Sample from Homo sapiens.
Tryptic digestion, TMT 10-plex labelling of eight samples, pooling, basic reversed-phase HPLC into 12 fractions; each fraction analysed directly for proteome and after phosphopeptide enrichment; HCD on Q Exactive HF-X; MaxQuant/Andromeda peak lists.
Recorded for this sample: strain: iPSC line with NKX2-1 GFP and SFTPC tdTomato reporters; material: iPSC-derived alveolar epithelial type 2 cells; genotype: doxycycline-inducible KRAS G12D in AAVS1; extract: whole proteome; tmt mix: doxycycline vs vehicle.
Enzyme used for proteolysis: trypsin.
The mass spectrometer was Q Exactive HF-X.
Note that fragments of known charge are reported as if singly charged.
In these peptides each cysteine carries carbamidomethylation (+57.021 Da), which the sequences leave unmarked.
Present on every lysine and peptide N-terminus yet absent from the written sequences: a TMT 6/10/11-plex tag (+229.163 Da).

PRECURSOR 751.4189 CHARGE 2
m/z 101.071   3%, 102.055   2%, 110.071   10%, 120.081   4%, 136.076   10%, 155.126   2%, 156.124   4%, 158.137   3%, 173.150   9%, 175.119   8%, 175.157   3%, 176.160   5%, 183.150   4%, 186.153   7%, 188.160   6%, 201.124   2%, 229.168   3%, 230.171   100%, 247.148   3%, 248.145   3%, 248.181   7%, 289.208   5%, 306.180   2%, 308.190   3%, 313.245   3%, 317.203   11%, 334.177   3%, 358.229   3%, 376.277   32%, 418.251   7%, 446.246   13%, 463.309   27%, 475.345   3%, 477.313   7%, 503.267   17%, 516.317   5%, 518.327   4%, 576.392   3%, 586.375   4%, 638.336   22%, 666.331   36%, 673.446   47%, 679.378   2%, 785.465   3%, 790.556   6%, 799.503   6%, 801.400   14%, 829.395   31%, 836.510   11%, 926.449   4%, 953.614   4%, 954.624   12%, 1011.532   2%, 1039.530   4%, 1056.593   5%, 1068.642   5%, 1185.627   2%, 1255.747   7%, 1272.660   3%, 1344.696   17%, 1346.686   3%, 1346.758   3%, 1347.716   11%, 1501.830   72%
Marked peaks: y1 (376.277), y2 (463.309), y3 (576.392), y4 (673.446), y5 (836.510), y7 (1056.593), b1 (317.203), b2 (446.246), b3 (503.267), b4 (666.331), b5 (829.395), b6 (926.449), b7 (1039.530), a1 (289.208), a2 (418.251), a4 (638.336), a5 (801.400), a7 (1011.532), precursor (1501.830), immonium E (102.055), immonium Y (136.076), whole tag (230.171)
Best hit: SEGYYPISK
ID confidence: 99%
PTMs: only the fixed ones
Molecular formula: C64[13C]8H110N12[15N]2O20
Monoisotopic mass: 1500.8230 Da
Protein match: Histone-lysine N-methyltransferase SETD1A (SETD1A, O15047)
Position in protein: 1496-1504
Organism: Homo sapiens
Neutral mass: 1500.823 Da